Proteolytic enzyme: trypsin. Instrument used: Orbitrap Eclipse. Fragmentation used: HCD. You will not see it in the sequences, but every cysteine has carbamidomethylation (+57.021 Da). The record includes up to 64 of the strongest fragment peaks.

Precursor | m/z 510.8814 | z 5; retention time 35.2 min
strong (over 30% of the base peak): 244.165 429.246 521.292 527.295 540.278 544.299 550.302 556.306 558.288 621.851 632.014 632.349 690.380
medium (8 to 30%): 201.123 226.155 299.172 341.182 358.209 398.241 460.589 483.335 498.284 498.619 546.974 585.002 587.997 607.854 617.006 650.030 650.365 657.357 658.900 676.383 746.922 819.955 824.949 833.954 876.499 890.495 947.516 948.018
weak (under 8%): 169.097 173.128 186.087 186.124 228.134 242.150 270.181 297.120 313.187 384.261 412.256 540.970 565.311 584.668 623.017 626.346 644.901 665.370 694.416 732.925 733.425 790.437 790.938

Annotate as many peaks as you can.
  244.165 y2 +PK
  358.209 y3 +N
  429.246 y4 +A
  558.288 y5 +E
  657.357 y6 +V
  565.311 b10++
  621.851 b11++ +I
  690.380 b12++ +H
  460.589 b12+++
  746.922 b13++ +L
  498.284 b13+++
  790.437 b14++ +S
  527.295 b14+++
  833.954 b15++ +S
  556.306 b15+++
  890.495 b16++ +L
  947.516 b17++ +N
  632.014 b17+++
  226.155 y2-H2O
  341.182 y3-NH3
  540.278 y5-H2O
  824.949 b15-H2O++
  173.128 internal LS-CO
  186.087 internal AN
  201.123 internal LS
  228.134 internal LN
  498.619 b13+++ M+1
  632.349 b17+++ M+1
  790.938 b14++ M+1
  948.018 b17++ M+1

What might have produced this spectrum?
IAREAGVERFIHLSSLNVEANPK
Posterior probability: 99%

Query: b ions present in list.
b10, b11, b12, b13, b14, b15, b16 and b17.